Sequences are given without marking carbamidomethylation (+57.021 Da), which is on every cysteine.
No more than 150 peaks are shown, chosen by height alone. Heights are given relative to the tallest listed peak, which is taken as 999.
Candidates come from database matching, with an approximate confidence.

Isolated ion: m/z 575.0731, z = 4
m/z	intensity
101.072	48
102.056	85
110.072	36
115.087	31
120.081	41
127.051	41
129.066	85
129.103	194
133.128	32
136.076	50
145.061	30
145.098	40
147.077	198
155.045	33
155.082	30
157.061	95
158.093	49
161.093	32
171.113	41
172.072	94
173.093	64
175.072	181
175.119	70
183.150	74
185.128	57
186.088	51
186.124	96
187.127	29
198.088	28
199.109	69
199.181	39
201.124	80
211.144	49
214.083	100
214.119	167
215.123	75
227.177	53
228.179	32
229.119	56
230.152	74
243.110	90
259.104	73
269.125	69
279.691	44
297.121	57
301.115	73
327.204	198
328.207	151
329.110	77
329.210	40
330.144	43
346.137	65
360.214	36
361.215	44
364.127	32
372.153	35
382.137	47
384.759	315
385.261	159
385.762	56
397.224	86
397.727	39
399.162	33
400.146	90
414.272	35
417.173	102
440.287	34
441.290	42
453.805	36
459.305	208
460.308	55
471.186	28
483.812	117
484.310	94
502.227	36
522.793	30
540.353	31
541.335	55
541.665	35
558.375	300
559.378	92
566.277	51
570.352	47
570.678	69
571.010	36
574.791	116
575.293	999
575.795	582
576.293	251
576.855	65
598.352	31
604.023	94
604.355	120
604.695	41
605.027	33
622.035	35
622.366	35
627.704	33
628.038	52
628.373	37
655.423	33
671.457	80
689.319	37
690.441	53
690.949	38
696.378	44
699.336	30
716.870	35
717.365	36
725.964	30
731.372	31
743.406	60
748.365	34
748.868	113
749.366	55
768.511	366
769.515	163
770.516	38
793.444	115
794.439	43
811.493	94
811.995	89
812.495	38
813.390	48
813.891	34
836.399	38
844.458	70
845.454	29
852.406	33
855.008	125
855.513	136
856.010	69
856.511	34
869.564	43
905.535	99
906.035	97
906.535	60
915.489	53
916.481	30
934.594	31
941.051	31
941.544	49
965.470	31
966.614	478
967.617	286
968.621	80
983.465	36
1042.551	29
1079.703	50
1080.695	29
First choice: SSGNAATSGNAATKIPTPIVGVKR, probability 0.99
PTMs: none
Molecular formula: C97H169N31O33
Monoisotopic mass: 2296.2499 Da
Share of listed intensity explained: 53%
Source protein: Poly(A) polymerase alpha (PAPOLA, P51003)
Position in protein: 628-651
Species: Homo sapiens
Neutral mass: 2296.263 Da
Fragment annotation:
966.614	y9+
768.511	y7+
384.759	y7++
558.375	y5+
967.617	y9+ 13C
459.305	y4+
147.077	a2+
175.072	b2+
769.515	y7+ 13C
385.261	y7++ 13C
855.513	y17++ 13C
855.008	y17++
604.355	y18+++ 13C
483.812	y9++
417.173	b5+
214.083	b3-H2O+
905.535	y18++
906.035	y18++ 13C
157.061	b2-H2O+
604.023	y18+++
172.072	GN internal
811.493	y16++
484.310	y9++ 13C
559.378	y5+ 13C
400.146	b5-NH3+
243.110	GNA internal
811.995	y16++ 13C
671.457	y6+
968.621	y9+ 13C2
329.110	b4-NH3+
230.152	TK internal
183.150	IP-CO internal
259.104	SGN internal
175.119	y1+
199.109	PT internal
856.010	y17++ 13C2
346.137	b4+
173.093	AT internal
906.535	y18++ 13C2
385.762	y7++ 13C2
460.308	y4+ 13C
541.335	y16+++
690.441	y13++
628.038	y19+++ 13C
186.088	NA internal
1079.703	y10+
941.544	y19++ 13C
158.093	y1-NH3+
211.144	IP internal
279.691	y5++
330.144	SGNA internal
869.564	y8+
604.695	y18+++ 13C2
127.051	SG-H2O internal
171.113	PT-CO internal
145.098	AT-CO internal
690.949	y13++ 13C
812.495	y16++ 13C2
770.516	y7+ 13C2
628.373	y19+++ 13C2
541.665	y16+++ 13C
414.272	ATKI internal
440.287	TKIP internal
856.511	y17++ 13C3
627.704	y19+++
399.162	b5-H2O+
605.027	y18+++ 13C3
540.353	y10++
941.051	y19++
145.061	SG internal
155.082	AT-H2O internal
725.964	y14++
471.186	b6-NH3+

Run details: The sample originates from Homo sapiens. The sample: extract: whole proteome; method: triplex SILAC (light/medium/heavy), basic reversed-phase fractionation, Q Exactive; silac mix: light DMSO, medium lenalidomide 1 uM, heavy lenalidomide 10 uM; fraction: 13. Enzyme used for proteolysis: trypsin. The peptide ions were fragmented by HCD.